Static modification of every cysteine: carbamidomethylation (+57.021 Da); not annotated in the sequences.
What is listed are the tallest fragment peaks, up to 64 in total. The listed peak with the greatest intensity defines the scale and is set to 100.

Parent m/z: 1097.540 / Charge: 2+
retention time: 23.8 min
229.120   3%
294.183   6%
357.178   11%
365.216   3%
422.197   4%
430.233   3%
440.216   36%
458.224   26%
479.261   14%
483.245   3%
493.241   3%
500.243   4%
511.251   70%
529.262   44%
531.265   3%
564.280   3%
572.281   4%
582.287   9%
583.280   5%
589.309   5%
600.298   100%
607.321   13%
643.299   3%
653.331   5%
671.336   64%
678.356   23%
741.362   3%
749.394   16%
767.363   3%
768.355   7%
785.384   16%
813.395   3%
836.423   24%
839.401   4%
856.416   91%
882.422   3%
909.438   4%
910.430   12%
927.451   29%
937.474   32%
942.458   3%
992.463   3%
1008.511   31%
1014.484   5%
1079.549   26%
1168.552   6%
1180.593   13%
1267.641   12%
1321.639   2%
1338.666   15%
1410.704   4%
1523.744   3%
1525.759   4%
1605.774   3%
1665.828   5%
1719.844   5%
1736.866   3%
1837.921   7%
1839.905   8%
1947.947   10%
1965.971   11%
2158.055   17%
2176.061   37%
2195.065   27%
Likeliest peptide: [Formyl]-TVQTAAANAASTAATSAAQNAFK
Est. probability: 0.85
Next best: none
Modifications: formylation on the N-terminus; Chemical formula: C91H148N28O35; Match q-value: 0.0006; Taxon: Mus musculus; Precursor neutral mass: 2193.065 Da; Order not shown by the fragments: T1-V2, F22-K23
Explained peaks: b2 = 229.120 | y2 = 294.183 | b3 = 357.178 | y3 = 365.216 | a4 = 430.233 | b4-H2O = 440.216 | b4 = 458.224 | y4 = 479.261 | b5-H2O = 511.251 | b5 = 529.262 | b6-H2O = 582.287 | b6 = 600.298 | y5 = 607.321 | b7-H2O = 653.331 | b7 = 671.336 | y6 = 678.356 | y7 = 749.394 | b8-H2O = 767.363 | b8-NH3 = 768.355 | b8 = 785.384 | y8 = 836.423 | b9 = 856.416 | b10-H2O = 909.438 | b10-NH3 = 910.430 | b10 = 927.451 | y9 = 937.474 | y10 = 1008.511 | b11 = 1014.484 | y11 = 1079.549 | b13-H2O = 1168.552 | y12 = 1180.593 | y13 = 1267.641 | y14-NH3 = 1321.639 | y14 = 1338.666 | y16 = 1523.744 | y18 = 1665.828 | y19-NH3 = 1719.844 | y19 = 1736.866 | y20 = 1837.921 | y21-H2O = 1947.947 | y21 = 1965.971

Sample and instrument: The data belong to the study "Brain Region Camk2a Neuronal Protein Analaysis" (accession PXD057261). The sample derives from Mus musculus. Camk2a+ excitatory neurons in mice were labelled in vivo with a cell-type-specific BONCAT tool (mutant PheRS expressed under Camk2a-Cre), brain regions were dissected, and labelled nascent proteins were enriched and analysed by LC-MS. These runs compare cortex from a BONCAT transgenic mouse with a wild-type background control to identify labelled neuronal proteins. Sample details: extract: BONCAT-labelled protein enrichment (DBCO beads). Cleavage enzyme: trypsin. Data were collected on timsTOF Pro.